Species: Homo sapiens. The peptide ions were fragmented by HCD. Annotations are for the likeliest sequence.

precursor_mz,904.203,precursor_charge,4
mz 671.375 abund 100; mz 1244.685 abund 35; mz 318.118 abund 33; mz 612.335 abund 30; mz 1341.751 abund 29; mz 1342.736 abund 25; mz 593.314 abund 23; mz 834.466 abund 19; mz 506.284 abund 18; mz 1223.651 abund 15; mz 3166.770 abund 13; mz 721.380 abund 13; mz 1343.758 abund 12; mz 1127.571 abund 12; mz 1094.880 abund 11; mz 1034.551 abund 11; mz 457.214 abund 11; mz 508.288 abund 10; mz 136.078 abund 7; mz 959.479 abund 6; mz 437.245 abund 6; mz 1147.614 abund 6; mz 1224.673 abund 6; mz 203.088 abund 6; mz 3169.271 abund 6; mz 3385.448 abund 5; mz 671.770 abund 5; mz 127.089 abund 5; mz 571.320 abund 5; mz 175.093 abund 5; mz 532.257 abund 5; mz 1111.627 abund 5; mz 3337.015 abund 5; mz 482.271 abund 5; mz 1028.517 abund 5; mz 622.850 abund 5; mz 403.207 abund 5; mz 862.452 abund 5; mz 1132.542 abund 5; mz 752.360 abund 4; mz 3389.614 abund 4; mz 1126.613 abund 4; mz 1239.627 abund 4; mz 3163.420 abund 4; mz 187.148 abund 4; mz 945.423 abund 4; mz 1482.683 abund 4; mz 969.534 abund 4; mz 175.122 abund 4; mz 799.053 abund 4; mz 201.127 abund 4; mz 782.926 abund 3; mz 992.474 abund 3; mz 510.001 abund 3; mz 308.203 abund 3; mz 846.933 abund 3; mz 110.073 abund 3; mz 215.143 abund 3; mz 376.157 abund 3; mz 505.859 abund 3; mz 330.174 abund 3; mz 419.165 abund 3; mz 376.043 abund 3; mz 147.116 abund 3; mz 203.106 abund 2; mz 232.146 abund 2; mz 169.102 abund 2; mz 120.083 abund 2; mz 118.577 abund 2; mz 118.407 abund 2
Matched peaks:
y1 +R: 175.12
y4 +PSF: 506.28
y5 +S: 593.31
y6 +Q: 721.38
y7 +L: 834.47
y9 +EA: 1034.55
y11 +PL: 1244.69
y11++: 622.85
y12 +P: 1341.75
y12++: 671.38
b16-NH3++: 992.47
int(PPL): 308.20
int(PPLE): 437.25
int(PSSAN): 457.21
int(PPLEA): 508.29
immonium F: 120.08
Best candidate: [+42.0106]-KLC[+57.0215]WMPWRNKEASSPSSANPPLEALQSPSFR, 0.60
Observed mass: 3612.783 Da